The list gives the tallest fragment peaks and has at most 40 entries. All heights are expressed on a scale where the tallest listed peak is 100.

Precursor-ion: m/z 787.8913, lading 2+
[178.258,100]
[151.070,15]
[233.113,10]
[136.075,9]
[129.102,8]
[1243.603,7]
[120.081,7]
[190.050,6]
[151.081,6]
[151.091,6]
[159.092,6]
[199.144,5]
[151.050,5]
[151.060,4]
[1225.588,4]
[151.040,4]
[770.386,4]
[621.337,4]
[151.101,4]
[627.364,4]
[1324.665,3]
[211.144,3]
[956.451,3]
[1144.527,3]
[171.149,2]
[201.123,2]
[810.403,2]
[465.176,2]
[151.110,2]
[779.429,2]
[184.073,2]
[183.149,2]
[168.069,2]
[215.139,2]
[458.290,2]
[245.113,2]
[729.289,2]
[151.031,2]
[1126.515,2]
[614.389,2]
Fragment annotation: imm(Y) (136.075) | imm(W) (159.092) | y2 (233.113) | b3 (465.176) | b5 (729.289) | b7 (956.451) | b9-H2O (1126.515) | b9 (1144.527) | b10-H2O (1225.588) | b10 (1243.603) | b11-H2O (1324.665)
Shortlist:
- YDWYTKVTSVVVD: confident
Molecular formula: C74H107N15O23 | Error: +1.0 ppm | Backbone bonds with an ion: 6 of 12 | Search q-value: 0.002 | Protein: Acylamino-acid-releasing enzyme (APEH, P13798) | Protein positions: 334-346 | Protein's organism: Homo sapiens | Precursor neutral mass: 1573.768 Da | Order taken from the database: Y1-W3, Y4-T5, K6-V7, T8-S9, V12-D13

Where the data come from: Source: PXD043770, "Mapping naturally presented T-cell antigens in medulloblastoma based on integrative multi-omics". organism=Homo sapiens. Conditions of this sample: material: brain tumor tissue; clinical group: medulloblastoma; extract: HLA class II immunoprecipitation (Tü39 and L243). Enzyme field: none; sample not digested. The mass spectrometer used was Orbitrap Fusion Lumos, with HCD as the fragmentation method.